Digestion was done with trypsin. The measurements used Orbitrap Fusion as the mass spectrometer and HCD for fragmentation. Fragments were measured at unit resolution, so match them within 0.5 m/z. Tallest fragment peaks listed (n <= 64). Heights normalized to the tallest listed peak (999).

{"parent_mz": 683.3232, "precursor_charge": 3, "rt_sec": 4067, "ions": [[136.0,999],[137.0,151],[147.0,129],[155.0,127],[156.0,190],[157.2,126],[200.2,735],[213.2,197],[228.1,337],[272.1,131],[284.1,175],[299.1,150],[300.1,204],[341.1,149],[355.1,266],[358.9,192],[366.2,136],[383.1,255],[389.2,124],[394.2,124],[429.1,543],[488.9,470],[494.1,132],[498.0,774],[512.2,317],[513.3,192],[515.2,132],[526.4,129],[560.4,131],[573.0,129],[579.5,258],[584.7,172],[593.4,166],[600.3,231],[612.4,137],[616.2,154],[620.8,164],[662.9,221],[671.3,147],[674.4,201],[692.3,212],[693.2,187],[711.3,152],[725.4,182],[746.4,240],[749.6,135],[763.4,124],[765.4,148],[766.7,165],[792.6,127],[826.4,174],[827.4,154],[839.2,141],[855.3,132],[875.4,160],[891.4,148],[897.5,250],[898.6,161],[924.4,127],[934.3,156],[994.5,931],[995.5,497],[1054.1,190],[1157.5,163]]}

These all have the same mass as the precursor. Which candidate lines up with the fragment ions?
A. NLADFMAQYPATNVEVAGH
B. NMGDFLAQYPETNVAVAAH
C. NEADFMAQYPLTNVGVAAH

(A)
Compare the matched b and y ions: 19 for A, 4 for B and 2 for C.

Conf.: 0.99
Ion assignments:
  156.0 y(1)
  213.2 y(2)
  284.1 y(3)
  383.1 y(4)
  512.2 y(5)
  725.4 y(7)
  826.4 y(8)
  897.5 y(9)
  994.5 y(10)
  498.0 y(10)++
  1157.5 y(11)
  579.5 y(11)++
  875.4 y(16)++
  228.1 b(2)
  299.1 b(3)
  692.3 b(6)
  763.4 b(7)
  891.4 b(8)
  488.9 y(10)-H2O++
  200.2 a(2)
  136.0 imm. Y
  898.6 y(9) M+1
  995.5 y(10) M+1